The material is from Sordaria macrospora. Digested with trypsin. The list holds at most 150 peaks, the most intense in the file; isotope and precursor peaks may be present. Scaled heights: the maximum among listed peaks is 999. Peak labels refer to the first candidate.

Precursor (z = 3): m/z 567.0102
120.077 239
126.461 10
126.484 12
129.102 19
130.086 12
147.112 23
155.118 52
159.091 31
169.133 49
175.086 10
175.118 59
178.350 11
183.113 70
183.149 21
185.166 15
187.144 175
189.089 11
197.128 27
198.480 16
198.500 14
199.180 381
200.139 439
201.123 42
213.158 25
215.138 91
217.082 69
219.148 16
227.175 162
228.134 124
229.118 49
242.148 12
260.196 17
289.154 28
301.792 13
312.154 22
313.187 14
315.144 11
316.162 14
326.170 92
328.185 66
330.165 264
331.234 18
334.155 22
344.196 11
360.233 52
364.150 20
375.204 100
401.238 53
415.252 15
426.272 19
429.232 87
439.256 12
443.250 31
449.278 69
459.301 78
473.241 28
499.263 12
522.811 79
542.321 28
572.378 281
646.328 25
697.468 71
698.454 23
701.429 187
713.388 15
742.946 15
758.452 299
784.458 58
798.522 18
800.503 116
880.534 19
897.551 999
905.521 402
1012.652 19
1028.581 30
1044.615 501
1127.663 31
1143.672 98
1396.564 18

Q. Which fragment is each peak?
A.
175.118 y1 +R
360.233 y3 +GK
459.301 y4 +V
572.378 y5 +I
701.429 y6 +E
800.503 y7 +V
897.551 y8 +P
449.278 y8^2
1044.615 y9 +F
522.811 y9^2
1143.672 y10 +V
227.175 b2 +IL
443.250 b4 +TD
880.534 y8-NH3
784.458 b7-H2O
199.180 a2
415.252 a4
169.133 int. PV-CO
185.166 int. LV-CO
187.144 int. LT-CO
197.128 int. PV
201.123 int. DL-CO
213.158 int. LV
215.138 int. LT
217.082 int. TD
229.118 int. DL
312.154 int. LTD-H2O
326.170 int. PVE
328.185 int. DLV
330.165 int. LTD
344.196 int. VFP
429.232 int. TDLV
439.256 int. PVEI
473.241 int. FPVE

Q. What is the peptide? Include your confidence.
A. ILTDLVFPVEIVGKR
Reliability: 99%
Next best: none found

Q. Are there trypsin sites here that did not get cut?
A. 1, C-terminal to K14.

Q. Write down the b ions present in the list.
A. b2 and b4.